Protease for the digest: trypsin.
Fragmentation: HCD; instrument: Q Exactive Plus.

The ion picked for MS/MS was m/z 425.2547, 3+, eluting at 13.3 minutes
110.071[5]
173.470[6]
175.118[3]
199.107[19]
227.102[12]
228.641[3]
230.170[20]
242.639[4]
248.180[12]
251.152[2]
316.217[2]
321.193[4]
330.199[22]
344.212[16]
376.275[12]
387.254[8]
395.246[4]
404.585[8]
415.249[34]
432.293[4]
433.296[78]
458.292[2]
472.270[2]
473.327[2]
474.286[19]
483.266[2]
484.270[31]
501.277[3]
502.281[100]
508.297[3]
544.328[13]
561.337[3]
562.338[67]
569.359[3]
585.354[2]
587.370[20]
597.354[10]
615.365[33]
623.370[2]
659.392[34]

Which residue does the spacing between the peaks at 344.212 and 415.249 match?
Between the peaks lies a gap of 71.037, matching alanine (A), for which the residue mass is 71.037.

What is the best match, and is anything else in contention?
[TMT6plex]-NASLPEGK[TMT6plex]
Confidence: 99%
Other contenders: -

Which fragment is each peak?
{"y1": 376.28, "y2": 433.30, "y3": 562.34, "y4": 659.39, "y4^2": 330.20, "b1": 344.21, "b2": 415.25, "b3": 502.28, "b4": 615.37, "y3-18": 544.33, "y4-18^2": 321.19, "b3-18": 484.27, "b4-18": 597.35, "a1": 316.22, "a2": 387.25, "a3": 474.29, "a4": 587.37, "int. PE-28": 199.11, "int. PE": 227.10, "whole tag": 230.17}

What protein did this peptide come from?
Inositol-1-monophosphatase (CTHT_0038440, G0S8K8, Chaetomium thermophilum), residues 144 to 151.